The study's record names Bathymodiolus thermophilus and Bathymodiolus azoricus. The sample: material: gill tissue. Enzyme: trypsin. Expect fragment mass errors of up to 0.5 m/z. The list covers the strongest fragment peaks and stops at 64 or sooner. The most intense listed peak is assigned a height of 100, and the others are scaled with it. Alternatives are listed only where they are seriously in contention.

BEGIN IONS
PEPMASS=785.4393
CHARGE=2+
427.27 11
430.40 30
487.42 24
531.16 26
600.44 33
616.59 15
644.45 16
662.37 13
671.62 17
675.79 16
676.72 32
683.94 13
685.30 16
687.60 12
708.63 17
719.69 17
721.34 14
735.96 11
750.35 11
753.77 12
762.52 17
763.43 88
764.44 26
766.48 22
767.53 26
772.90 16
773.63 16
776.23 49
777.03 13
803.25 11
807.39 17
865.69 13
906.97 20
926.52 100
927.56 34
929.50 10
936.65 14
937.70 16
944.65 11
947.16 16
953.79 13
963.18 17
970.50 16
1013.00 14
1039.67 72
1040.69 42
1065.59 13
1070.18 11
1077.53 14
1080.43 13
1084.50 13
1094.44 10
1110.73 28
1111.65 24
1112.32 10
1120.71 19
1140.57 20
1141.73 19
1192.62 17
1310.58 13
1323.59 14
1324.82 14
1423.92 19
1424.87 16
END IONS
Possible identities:
- LSQMALYYIGGIIK (confident)
Modified residues: none
Precursor error: +0.3 ppm
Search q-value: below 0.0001
Measured neutral mass: 1568.864 Da
Residues whose order the peaks leave open: L1-M4, G11-I12
Ion assignments:
430.40 y_4
487.42 y_5
531.16 b_5
600.44 y_6
644.45 b_6
763.43 y_7
764.44 y_7+i
776.23 precursor-H2O^2
807.39 b_7
926.52 y_8
927.56 y_8+i
970.50 b_8
1039.67 y_9
1040.69 y_9+i
1065.59 b_9-H2O
1110.73 y_10
1111.65 y_10+i
1140.57 b_10
1310.58 b_12
1423.92 b_13
1424.87 b_13+i